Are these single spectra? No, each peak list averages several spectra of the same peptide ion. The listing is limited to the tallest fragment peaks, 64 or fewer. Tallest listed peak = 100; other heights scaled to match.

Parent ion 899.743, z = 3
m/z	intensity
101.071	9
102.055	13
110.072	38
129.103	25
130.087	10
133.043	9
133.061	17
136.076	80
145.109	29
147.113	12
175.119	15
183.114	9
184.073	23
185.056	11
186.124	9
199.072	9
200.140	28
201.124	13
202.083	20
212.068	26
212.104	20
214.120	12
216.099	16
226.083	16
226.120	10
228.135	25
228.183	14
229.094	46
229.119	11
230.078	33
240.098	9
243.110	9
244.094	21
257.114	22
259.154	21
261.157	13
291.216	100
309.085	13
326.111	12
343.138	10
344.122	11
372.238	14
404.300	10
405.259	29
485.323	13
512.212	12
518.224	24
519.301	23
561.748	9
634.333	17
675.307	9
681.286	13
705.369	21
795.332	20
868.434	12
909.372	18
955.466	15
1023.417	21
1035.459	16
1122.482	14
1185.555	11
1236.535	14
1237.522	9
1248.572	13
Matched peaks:
  291.22 y1
  405.26 y2
  519.30 y3
  634.33 y4
  705.37 y5
  868.43 y6
  955.47 y7
  1185.56 y9
  518.22 b3
  681.29 b4
  795.33 b5
  909.37 b6
  1023.42 b7
  1122.48 b8
  1236.54 b9
  343.14 int NNN
  344.12 int DNN
  102.06 E immonium
  136.08 Y immonium
  145.11 cleaved tag
  1237.52 b9 M+1
Proposed peptides:
  (+144.10)-EEDYNNNVNIYTESYADNNK(+144.10) | very strong
Chemical formula: C109[13C]6H169N29[15N]2O44
Intensity explained: 42%
Backbone bonds with an ion: 15 of 19

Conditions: Organism of origin: Plasmodium falciparum. MS/MS fragmentation: HCD.